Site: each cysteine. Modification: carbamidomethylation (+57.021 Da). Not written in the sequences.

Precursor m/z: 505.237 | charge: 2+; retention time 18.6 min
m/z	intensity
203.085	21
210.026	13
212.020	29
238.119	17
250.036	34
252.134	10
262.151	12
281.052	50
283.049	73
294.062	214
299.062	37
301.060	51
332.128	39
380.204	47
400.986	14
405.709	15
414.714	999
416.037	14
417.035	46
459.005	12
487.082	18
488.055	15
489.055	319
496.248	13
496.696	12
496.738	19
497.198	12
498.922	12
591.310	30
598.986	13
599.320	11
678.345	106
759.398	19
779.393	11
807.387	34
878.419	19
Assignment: MAEPGEFTK, 90%
Mods: none
Chemical formula: C44H68N10O15S
Cleavages seen: 3 of 8
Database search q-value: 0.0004
Observed mass: 1008.459 Da
Peak labels: 203.085 = b2, 332.128 = b3, 678.345 = y6, 807.387 = y7, 878.419 = y8

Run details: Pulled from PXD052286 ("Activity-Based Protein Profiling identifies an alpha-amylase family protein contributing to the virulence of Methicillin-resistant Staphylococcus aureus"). Source species: Staphylococcus aureus. Protease used: trypsin. MS2 spectra: CID, acquired on LTQ Orbitrap.